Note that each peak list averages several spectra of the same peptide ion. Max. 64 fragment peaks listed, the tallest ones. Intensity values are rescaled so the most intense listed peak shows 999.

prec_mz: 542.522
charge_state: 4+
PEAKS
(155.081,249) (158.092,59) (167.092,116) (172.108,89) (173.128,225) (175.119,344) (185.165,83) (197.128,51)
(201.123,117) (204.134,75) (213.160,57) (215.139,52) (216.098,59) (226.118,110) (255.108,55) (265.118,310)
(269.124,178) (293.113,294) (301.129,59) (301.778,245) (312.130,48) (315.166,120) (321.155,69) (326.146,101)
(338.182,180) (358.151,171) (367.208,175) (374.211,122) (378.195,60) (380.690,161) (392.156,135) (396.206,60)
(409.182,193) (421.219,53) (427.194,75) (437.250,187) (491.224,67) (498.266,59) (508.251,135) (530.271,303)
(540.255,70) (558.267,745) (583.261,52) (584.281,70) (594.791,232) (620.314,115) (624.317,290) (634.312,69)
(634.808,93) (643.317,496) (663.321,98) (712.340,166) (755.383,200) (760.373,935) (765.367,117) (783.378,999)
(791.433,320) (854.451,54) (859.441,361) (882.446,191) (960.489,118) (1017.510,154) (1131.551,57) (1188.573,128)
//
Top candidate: SLGHYPGAVPGNGTVHGEVYR - secure, 99%
Modifications: none | Bonds covered: 14 of 20 | Protein: Gamma-glutamylcyclotransferase family protein YtfP (ytfP, P0AE48) | Organism: Escherichia coli
Assigned peaks: PG internal at 155.08 | y1-NH3 at 158.09 | a2 at 173.13 | y1 at 175.12 | VP internal at 197.13 | b2 at 201.12 | PGA internal at 226.12 | PGN internal at 269.12 | HY internal at 301.13 | y2-NH3 at 321.16 | PGNG internal at 326.15 | y2 at 338.18 | GHY internal at 358.15 | y6(2+) at 380.69 | y7-H2O(2+) at 421.22 | PGNGT internal at 427.19 | y3 at 437.25 | a5 at 530.27 | b5-H2O at 540.26 | b5 at 558.27 | y11(2+) at 594.79 | y12-H2O(2+) at 634.31 | y12-NH3(2+) at 634.81 | y12(2+) at 643.32 | b7 at 712.34 | a8 at 755.38 | y6 at 760.37 | b8-H2O at 765.37 | b8 at 783.38 | a9 at 854.45 | y7 at 859.44 | b9 at 882.45 | y8 at 960.49 | y9 at 1017.51 | y10 at 1131.55 | y11 at 1188.57

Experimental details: Derived from Escherichia coli. How were the ions fragmented? By HCD.